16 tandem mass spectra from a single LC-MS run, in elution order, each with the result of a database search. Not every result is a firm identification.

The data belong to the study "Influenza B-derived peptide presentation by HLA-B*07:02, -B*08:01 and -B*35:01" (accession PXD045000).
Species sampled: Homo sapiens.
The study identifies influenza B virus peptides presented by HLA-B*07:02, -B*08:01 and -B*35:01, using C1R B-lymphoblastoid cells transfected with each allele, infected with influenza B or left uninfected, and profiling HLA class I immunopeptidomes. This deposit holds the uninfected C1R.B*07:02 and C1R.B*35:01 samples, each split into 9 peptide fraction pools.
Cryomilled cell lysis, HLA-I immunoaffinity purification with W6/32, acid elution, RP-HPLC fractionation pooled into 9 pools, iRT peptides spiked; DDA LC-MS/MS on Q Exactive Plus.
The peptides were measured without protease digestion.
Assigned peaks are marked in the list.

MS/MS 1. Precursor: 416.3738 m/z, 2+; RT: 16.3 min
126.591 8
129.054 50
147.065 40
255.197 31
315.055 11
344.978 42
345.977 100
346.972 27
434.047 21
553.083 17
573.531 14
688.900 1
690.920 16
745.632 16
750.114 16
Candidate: unassigned

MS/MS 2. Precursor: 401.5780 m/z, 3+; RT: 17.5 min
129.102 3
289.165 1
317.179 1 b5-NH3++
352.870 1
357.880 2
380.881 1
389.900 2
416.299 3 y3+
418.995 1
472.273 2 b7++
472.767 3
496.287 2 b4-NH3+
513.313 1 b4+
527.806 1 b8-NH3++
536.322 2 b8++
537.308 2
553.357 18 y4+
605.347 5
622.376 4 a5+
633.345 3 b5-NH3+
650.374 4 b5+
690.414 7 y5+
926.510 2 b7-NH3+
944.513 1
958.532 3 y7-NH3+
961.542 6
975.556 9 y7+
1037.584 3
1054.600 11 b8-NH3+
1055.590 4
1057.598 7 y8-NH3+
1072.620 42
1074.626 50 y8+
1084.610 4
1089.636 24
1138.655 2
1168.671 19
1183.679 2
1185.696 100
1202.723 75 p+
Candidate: KVREHHRKL
Confidence: almost certain
Modified residues: none

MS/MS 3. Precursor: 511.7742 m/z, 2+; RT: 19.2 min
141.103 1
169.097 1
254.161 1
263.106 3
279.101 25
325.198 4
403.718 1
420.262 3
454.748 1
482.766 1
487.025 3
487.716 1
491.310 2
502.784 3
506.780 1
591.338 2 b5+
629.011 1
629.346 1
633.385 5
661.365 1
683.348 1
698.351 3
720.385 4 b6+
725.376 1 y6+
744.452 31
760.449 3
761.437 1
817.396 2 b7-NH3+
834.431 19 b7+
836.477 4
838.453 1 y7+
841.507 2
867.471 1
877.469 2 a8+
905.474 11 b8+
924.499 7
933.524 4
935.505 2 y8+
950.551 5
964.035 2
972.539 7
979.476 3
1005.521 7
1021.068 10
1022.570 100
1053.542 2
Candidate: SPIRHENAV
Confidence: highly likely
Modified residues: none

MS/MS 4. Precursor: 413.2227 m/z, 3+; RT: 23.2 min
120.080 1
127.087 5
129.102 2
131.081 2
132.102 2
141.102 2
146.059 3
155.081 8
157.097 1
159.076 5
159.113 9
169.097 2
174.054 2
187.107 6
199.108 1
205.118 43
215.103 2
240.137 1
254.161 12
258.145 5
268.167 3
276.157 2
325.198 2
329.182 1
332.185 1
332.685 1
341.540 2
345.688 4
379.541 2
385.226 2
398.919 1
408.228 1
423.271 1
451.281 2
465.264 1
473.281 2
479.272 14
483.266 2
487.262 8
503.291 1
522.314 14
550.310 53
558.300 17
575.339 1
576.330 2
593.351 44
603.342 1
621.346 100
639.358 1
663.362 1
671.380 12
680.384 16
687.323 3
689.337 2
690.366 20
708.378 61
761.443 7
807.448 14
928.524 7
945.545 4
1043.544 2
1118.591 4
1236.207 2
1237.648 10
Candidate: no confident match

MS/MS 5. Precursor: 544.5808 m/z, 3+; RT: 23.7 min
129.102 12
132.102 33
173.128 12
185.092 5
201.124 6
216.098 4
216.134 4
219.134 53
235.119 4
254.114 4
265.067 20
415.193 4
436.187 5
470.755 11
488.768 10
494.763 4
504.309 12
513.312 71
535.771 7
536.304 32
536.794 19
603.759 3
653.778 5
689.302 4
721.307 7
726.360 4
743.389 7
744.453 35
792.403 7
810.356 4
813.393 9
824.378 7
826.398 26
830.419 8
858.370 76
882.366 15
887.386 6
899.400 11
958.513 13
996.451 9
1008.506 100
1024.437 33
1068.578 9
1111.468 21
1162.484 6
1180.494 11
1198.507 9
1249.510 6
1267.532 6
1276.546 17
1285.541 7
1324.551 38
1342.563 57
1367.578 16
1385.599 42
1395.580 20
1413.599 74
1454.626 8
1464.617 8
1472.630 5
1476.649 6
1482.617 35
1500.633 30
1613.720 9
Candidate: not identified

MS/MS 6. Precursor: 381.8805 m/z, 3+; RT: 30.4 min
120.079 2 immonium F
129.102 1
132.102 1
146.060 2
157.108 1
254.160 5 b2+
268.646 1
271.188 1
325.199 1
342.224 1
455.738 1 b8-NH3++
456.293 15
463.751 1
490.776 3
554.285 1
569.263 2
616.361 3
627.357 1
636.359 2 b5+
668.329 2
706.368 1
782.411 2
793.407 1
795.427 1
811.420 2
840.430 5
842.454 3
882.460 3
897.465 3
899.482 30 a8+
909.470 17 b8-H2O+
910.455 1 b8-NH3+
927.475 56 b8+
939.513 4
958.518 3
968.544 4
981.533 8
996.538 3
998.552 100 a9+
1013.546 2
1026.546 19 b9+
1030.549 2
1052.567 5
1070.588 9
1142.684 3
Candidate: RPEPRFGSVV
Confidence: more likely than not

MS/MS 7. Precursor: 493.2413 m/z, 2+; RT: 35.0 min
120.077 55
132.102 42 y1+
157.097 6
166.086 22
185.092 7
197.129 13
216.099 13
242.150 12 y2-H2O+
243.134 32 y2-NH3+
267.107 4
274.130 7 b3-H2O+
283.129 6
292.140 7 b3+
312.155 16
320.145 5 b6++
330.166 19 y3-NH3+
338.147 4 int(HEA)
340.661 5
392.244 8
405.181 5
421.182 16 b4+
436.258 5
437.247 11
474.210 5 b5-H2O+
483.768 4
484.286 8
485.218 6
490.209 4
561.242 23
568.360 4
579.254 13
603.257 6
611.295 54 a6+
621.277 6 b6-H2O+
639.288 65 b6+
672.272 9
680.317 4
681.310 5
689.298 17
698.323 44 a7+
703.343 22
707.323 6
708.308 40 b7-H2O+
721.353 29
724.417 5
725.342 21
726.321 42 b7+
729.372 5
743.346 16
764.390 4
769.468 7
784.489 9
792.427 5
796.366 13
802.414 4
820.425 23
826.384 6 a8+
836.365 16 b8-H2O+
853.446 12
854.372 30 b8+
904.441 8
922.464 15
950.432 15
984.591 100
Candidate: GPHEAFSQL
Confidence: highly likely
Modified residues: none

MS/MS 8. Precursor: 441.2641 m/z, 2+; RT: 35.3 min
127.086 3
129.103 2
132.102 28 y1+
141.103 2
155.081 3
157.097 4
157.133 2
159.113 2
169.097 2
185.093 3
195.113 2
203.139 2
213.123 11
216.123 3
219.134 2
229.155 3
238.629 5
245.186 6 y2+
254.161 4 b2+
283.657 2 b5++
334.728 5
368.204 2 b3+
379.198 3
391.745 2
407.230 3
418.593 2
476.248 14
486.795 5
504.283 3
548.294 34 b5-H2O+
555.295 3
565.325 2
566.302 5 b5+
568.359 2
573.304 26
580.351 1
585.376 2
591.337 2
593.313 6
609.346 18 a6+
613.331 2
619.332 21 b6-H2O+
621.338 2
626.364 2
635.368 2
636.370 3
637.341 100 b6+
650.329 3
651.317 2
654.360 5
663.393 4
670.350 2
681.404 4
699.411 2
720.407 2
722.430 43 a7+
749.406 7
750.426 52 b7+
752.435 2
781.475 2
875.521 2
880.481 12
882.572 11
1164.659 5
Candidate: RPNPTAIL
Confidence: highly likely
Modified residues: none

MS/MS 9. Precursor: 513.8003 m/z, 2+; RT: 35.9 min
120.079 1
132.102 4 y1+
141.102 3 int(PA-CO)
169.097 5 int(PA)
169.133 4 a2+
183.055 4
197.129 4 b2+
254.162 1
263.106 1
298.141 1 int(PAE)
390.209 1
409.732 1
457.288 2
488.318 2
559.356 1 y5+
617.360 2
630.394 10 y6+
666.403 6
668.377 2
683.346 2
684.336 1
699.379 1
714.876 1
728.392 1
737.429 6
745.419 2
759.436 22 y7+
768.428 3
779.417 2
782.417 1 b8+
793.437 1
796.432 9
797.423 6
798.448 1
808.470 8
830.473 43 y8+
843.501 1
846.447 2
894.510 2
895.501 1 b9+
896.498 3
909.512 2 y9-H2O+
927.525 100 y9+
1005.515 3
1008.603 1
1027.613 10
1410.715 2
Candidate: VPAEARTGLL
Confidence: almost certain
Modified residues: none

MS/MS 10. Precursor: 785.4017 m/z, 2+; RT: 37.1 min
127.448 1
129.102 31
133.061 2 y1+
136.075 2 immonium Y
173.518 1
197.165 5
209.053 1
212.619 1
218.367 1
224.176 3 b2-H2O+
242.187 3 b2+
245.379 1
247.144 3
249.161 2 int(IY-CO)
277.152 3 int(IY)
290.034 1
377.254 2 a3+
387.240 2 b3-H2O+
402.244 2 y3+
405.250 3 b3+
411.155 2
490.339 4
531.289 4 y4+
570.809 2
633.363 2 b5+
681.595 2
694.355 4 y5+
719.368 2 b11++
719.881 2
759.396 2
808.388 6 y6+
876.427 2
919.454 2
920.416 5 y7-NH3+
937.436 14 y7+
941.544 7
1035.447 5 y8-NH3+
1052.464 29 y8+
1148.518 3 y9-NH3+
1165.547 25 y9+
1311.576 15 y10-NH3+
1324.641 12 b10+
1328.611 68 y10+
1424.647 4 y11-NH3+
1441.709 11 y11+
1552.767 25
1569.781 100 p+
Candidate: KIYLDENYERIN
Confidence: almost certain
Modified residues: none

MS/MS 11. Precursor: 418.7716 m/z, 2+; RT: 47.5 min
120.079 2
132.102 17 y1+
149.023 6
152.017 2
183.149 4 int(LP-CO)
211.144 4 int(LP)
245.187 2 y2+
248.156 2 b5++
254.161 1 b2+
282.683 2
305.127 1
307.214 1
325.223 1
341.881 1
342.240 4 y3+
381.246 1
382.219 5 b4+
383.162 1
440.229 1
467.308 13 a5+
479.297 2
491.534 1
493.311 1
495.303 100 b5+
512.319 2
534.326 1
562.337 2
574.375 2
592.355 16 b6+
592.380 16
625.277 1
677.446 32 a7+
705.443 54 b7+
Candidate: PRGALPLL
Confidence: about even
Alternative assignments: RPGALPLL (less likely); RAGPLPLL (less likely)
Another sequence also explains some of the peaks.

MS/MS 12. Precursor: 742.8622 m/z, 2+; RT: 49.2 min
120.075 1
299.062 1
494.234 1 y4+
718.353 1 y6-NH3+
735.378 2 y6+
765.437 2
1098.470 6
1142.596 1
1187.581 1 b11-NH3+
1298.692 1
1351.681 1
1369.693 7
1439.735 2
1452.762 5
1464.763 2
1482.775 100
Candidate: STTAM(ox)EILQGRDF
Confidence: about even

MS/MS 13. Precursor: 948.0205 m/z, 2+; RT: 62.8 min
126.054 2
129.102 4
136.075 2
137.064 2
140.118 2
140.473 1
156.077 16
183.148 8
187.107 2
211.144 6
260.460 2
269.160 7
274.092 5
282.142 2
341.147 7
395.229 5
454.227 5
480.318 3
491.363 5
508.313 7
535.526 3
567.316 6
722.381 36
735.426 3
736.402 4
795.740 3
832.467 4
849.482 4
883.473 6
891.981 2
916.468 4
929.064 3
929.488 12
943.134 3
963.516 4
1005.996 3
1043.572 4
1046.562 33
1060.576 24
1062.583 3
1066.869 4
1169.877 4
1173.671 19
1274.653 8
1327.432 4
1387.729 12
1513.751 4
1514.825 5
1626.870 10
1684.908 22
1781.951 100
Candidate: no peptide assigned

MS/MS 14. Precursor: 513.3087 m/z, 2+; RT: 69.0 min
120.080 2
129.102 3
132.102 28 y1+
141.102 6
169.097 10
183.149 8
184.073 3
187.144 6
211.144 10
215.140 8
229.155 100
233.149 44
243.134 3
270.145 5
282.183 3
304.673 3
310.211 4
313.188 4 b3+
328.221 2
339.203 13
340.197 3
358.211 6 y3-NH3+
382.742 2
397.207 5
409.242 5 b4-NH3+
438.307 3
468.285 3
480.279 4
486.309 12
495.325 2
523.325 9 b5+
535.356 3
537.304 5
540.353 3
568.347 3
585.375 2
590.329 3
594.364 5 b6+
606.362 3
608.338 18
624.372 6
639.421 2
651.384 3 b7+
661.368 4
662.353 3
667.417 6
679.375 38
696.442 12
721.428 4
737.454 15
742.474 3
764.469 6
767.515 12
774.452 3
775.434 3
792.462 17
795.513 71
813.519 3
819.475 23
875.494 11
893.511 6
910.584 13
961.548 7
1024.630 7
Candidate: KPSIPAGRSL
Confidence: less likely
Alternative assignments: AAPLVAAGAATI (less likely)
Another sequence also explains some of the peaks.

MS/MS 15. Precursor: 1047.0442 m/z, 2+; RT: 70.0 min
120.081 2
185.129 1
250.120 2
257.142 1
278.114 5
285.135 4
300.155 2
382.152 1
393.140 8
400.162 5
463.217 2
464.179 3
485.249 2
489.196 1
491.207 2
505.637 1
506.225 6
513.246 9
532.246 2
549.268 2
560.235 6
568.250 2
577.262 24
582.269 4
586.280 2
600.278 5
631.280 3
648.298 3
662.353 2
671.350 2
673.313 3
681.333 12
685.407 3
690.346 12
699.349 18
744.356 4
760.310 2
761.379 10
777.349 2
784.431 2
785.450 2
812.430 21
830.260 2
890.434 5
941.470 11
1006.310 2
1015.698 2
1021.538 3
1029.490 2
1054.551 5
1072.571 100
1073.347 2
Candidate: unidentified

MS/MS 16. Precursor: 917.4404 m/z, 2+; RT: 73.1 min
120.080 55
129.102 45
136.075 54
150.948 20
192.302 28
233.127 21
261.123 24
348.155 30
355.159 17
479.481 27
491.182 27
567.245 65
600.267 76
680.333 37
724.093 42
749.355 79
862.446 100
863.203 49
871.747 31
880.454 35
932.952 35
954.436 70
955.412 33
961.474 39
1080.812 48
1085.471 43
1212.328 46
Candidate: unassigned